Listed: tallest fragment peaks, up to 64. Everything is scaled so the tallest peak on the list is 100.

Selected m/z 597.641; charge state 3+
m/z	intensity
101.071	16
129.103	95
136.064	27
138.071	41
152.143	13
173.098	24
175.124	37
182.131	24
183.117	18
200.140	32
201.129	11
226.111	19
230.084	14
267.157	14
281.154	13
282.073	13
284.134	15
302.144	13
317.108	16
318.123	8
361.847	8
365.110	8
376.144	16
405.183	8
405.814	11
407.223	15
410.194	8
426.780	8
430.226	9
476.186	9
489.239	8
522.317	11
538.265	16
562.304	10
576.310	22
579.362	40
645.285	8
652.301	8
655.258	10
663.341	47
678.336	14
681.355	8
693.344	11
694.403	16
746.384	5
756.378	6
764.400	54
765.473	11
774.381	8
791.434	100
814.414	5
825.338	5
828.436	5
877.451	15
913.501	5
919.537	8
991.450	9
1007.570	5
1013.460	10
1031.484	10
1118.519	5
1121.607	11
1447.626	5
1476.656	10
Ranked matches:
1) QVAEQNDSKPDYLKR: highly likely, 90%
Modifications: none | Chemical formula: C76H123N23O27 | Monoisotopic mass: 1789.8959 Da | Matched intensity: 23% | Backbone bonds with an ion: 4 of 14 | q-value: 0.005 | Precursor neutral mass: 1789.901 Da | Residues whose order the peaks leave open: Q1-N6, D7-S8, P10-D11, Y12-R15
Ion assignments: 579.362 [y_4], 791.434 [y_6], 919.537 [y_7], 1121.607 [y_9], 538.265 [b_5-H2O], 652.301 [b_6-H2O], 101.071 [a_1], 200.140 [a_2], 317.108 [NDS internal]

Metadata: Source organism: Corynebacterium glutamicum ATCC 13032. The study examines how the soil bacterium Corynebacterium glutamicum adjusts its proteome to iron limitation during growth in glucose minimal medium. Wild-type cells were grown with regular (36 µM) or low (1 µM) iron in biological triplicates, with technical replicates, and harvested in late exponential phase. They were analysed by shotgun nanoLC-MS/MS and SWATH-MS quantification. Experimental condition: strain: ATCC 13032; genotype: wild type; material: cells; medium: glucose minimal medium; time: late exponential phase; treatment: regular iron; dose: 36 µM iron. The peptides come from proteins digested with trypsin. MS used: TripleTOF 6600.